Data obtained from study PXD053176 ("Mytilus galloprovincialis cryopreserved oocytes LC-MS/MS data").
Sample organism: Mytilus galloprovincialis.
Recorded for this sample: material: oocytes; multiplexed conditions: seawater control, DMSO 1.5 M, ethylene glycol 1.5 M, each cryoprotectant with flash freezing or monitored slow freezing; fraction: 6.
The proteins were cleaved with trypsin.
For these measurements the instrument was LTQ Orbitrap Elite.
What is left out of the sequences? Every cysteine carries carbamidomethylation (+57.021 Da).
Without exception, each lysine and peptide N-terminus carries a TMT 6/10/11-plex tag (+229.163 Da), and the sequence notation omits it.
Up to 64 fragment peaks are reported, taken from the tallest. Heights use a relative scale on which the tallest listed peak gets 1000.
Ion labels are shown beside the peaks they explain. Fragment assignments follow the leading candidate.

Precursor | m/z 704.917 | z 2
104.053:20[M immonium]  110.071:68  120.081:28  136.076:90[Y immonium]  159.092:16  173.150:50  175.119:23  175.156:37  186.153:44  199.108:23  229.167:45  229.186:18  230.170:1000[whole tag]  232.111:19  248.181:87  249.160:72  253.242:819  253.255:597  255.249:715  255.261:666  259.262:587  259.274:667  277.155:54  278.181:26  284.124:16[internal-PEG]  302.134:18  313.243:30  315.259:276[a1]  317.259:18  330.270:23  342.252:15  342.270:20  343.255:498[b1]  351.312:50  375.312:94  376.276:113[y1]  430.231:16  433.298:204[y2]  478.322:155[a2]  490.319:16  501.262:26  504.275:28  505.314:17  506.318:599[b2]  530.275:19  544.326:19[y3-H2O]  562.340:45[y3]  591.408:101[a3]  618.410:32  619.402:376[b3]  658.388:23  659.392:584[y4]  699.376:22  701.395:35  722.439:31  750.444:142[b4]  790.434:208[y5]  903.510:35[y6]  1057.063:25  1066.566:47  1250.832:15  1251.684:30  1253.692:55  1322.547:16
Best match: LYIMPEGK (0.99)
Modifications: only the fixed ones; Formula: C60[13C]8H111N11[15N]2O16S; Theoretical neutral mass: 1407.8202 Da; Intensity explained: 45%; Bond coverage: 7 of 7